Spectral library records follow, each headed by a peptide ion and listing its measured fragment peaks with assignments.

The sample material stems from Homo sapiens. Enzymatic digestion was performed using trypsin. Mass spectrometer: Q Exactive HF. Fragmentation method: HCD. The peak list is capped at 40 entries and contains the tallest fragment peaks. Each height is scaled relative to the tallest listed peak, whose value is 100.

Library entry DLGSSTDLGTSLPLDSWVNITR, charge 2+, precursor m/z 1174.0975
<pre>
168.0655 = 2
175.1194 = 3 y1
201.1236 = 9 a2
204.0860 = 3
226.1178 = 3
229.1186 = 3 b2
276.1666 = 3 y2
286.1382 = 3 b3
326.1708 = 4 internal PLD
373.1716 = 4 b4
412.1426 = 3
430.2668 = 3
474.2684 = 3
503.2933 = 14 y4
602.3608 = 5 y5
666.1928 = 3
676.2781 = 9 b7
753.3345 = 3
789.3644 = 9 b8
833.4020 = 4
875.4741 = 33 y7
890.4849 = 3
891.4286 = 3
990.4976 = 5 y8
995.5483 = 4
1124.5452 = 9
1183.6169 = 4 y10-NH3
1200.6357 = 100 y10
1313.7150 = 15 y11
1314.7151 = 15 y11 13C
1400.7689 = 17 y12
1402.7407 = 4
1417.6987 = 4
1501.8044 = 14 y13
1558.8271 = 31 y14
1559.8157 = 32
1560.8459 = 13
1672.9185 = 12
1787.8809 = 5
2000.9440 = 4
</pre>
Probability correct: 99%

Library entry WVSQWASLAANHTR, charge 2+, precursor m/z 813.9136
<pre>
120.0811 = 16
129.1024 = 23
136.0758 = 19
159.0916 = 30 immonium W
175.1189 = 18 y1
215.1393 = 13
216.0977 = 24 internal SQ
241.1332 = 25
242.1492 = 12
243.1329 = 18
252.1340 = 11
258.1604 = 64 a2
286.1547 = 28 b2
416.2154 = 20
527.2657 = 12 y4
565.3440 = 15
598.3060 = 25 y5
651.2640 = 13
662.4004 = 27
663.6616 = 11
669.3409 = 47 y6
677.3283 = 11
684.9058 = 12
693.0694 = 14
698.7647 = 11
706.2725 = 17
724.8995 = 13
748.5342 = 14
759.4548 = 46
768.9045 = 13
782.4354 = 22
869.4597 = 77 y8
918.4673 = 13
918.9655 = 22
923.4810 = 11
940.4963 = 100 y9
942.4910 = 12
1126.5746 = 72 y10
1254.6289 = 16 y11
1341.6646 = 53 y12
</pre>
Probability correct: 99%

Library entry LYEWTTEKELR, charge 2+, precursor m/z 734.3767
<pre>
110.0715 = 41
120.0810 = 49
129.1024 = 67
130.0651 = 26
133.0435 = 21
136.0757 = 100 immonium Y
143.1180 = 25
147.1127 = 29
159.0915 = 68 immonium W
173.0921 = 34
175.1188 = 81 y1
181.0970 = 31
200.1389 = 23
228.1341 = 32
235.1071 = 25
244.1087 = 29
249.1597 = 57 a2
277.1544 = 30 b2
288.1172 = 36
288.2029 = 33 y2
299.1712 = 25
425.2514 = 32
539.3314 = 68
653.3738 = 78
697.3318 = 59
725.3615 = 23
727.3231 = 24
745.3290 = 23
766.4554 = 66
775.4313 = 25 y6
786.4492 = 33
813.9470 = 30
814.4447 = 46
876.4792 = 53 y7
894.4600 = 27
899.5447 = 21
941.4551 = 26
1059.5612 = 24
1062.5580 = 40 y8
1191.5999 = 30 y9
</pre>
Probability correct: 99%

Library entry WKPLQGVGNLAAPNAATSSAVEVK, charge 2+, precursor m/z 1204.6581
<pre>
246.1805 = 14 y2
298.1556 = 17 b2-NH3
339.2026 = 25 internal PLQ
357.2128 = 11 y3-H2O
367.2341 = 9
375.2247 = 10 y3
396.2264 = 13 internal PLQG
467.2993 = 14 internal KPLQ
495.2978 = 18
545.3262 = 13 y5
632.3632 = 11 y6
719.3967 = 12 y7
779.4379 = 13
787.6729 = 9
809.4690 = 13 b7
820.4398 = 15 y8
833.4571 = 14
850.4749 = 11
891.4777 = 10 y9
921.5203 = 19
1039.0580 = 9 y22-NH3++
1039.5342 = 21
1047.5638 = 40 y22++
1093.6101 = 9 b10
1135.9542 = 10
1164.6544 = 16 b11
1173.6119 = 100 y12
1196.1508 = 12 p-NH3++
1206.6304 = 9
1235.6880 = 31 b12
1244.6459 = 50 y13
1276.1198 = 11
1315.6884 = 32 y14
1428.7540 = 13 y15
1485.7338 = 11
1599.8384 = 29 y17
1755.9274 = 18 y19
1756.9183 = 21 y19 13C
1757.9515 = 9
2095.1157 = 16
</pre>
Probability correct: 99%